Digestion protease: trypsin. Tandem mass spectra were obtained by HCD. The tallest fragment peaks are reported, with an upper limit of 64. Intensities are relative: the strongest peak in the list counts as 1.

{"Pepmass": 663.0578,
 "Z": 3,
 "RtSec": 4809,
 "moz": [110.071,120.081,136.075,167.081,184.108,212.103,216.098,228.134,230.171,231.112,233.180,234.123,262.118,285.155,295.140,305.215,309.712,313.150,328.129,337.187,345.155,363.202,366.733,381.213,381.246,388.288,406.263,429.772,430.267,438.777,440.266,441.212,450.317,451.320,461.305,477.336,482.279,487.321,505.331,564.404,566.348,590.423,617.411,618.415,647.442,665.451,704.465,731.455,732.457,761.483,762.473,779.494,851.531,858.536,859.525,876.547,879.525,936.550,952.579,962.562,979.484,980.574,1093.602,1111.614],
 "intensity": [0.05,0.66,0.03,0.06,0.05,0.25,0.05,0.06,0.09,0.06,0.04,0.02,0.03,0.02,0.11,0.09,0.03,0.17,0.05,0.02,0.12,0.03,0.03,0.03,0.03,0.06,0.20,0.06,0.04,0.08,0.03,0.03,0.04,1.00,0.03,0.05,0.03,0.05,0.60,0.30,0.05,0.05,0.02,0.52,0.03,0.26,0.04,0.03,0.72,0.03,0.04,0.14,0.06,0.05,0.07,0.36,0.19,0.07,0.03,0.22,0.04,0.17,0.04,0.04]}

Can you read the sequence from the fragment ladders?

The precursor sits at m/z 663.0578 with charge 3+, so the neutral mass is 1986.152 Da.

y fragments, read from the C-terminus, starting with one water and one proton (19.018):
y1 451.320: +432.302 = K(+304.21)
y2 564.404: +113.084 = L/I
y3 665.451: +101.047 = T
y4 779.494: +114.043 = N
y5 876.547: +97.053 = P
Last y ion to MH+: 1110.61 = residues left unassigned

b ions: N-terminus first, starting mass one proton (1.007):
b1 406.263: +405.256 = T with the terminal +304.21
b2 505.331: +99.068 = V
b3 618.415: +113.084 = L/I
b4 732.457: +114.042 = N
b5 879.525: +147.068 = F
b6 980.574: +101.049 = T
b7 1111.614: +131.040 = M

The match is [TMTpro]-TVINFTMPNTIK[TMTpro] (calculated mass 1986.147 Da). The mass differences alone cannot distinguish L from I.

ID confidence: very high
Fragment matches:
451.320	y1
564.404	y2
665.451	y3
779.494	y4
876.547	y5
438.777	y5++
406.263	b1
505.331	b2
618.415	b3
732.457	b4
879.525	b5
980.574	b6
1111.614	b7
647.442	y3-H2O
761.483	y4-H2O
762.473	y4-NH3
381.246	y4-H2O++
858.536	y5-H2O
859.525	y5-NH3
429.772	y5-H2O++
430.267	y5-NH3++
487.321	b2-H2O
962.562	b6-H2O
1093.602	b7-H2O
477.336	a2
590.423	a3
704.465	a4
851.531	a5
952.579	a6
184.108	internal PN-CO
212.103	internal PN
216.098	internal NT
228.134	internal IN
234.123	internal NF-CO
262.118	internal NF
295.140	internal PNT-H2O
313.150	internal PNT
120.081	immonium F
305.215	intact tag